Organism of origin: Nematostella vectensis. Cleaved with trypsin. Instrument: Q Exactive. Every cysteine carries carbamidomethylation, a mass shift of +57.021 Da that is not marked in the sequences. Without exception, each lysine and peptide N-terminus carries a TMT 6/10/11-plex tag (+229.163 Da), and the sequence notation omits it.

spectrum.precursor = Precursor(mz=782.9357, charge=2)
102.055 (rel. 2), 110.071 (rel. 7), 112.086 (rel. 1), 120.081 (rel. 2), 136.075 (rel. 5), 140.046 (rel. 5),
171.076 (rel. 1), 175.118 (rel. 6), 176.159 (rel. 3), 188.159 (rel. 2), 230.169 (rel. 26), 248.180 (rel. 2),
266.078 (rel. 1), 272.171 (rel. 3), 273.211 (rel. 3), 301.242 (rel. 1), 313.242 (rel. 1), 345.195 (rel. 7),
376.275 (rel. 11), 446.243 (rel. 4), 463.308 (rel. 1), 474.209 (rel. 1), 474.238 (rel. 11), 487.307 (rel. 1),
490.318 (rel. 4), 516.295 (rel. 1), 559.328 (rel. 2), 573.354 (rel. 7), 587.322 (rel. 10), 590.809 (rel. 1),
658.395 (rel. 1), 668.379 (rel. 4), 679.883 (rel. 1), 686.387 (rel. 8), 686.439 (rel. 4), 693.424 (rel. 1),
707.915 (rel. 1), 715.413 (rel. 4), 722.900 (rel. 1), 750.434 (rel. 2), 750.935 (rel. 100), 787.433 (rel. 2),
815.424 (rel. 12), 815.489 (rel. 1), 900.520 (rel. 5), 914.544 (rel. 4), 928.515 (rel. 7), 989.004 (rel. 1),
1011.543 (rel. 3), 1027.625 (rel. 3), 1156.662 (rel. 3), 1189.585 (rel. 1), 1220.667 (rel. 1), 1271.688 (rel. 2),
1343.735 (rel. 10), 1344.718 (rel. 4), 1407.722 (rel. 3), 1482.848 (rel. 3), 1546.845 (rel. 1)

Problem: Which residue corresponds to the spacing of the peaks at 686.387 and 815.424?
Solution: Difference 129.037, in line with glutamate (E) (residue mass 129.043).

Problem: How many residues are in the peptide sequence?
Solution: Peptide length = 9 residues.

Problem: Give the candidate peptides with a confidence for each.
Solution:
1. DEIVEIM[Oxidation]NK | 99%

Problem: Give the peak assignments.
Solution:
  750.935 precursor-CH4SO++
  230.169 whole tag
  815.424 b5
  474.238 b2
  376.275 y1
  587.322 b3
  686.387 b4
  928.515 b6
  345.195 b1
  573.354 y3-CH4SO
  900.520 a6
  914.544 y6-CH4SO
  686.439 y4-CH4SO
  446.243 a2
  490.318 y2
  668.379 b4-H2O
  1027.625 y7-CH4SO
  750.434 y4
  787.433 a5
  102.055 imm E
  559.328 a3
  1220.667 y8
  1189.585 b8
  658.395 a4

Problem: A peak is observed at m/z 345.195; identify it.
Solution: m/z 345.195 = b1; the first residue (D), charge 1+.

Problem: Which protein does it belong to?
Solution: Phosphoinositide phospholipase C (NEMVEDRAFT_v1g114299, A7SDH9), residues 124 to 132.